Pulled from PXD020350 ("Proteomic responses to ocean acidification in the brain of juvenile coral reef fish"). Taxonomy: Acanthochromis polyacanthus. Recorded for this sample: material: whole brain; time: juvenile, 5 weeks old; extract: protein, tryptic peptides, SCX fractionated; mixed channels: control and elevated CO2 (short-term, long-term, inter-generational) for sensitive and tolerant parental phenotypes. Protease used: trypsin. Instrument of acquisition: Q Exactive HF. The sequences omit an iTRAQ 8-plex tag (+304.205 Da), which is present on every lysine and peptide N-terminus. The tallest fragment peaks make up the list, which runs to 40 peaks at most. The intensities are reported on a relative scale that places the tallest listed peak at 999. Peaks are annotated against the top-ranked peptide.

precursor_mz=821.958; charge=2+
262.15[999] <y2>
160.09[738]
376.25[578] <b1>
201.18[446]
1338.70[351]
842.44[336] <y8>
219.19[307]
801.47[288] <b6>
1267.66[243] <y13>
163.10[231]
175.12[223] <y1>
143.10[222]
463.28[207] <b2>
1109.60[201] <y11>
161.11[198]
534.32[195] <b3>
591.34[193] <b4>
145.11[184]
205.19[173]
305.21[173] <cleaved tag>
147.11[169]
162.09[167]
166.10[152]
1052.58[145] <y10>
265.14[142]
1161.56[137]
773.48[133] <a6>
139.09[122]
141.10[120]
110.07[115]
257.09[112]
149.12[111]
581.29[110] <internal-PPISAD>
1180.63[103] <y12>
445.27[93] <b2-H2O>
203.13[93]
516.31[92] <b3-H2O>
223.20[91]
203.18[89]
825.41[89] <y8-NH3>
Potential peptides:
  ASAGPLPPISADSR, confident, 99%
PTMs: only the fixed ones; Formula: C64[13C]7H119N20[15N]O23; Monoisotopic mass: 1641.8993 Da; Intensity explained: 50%; Backbone bonds with an ion: 7 of 13; Observed mass: 1641.901 Da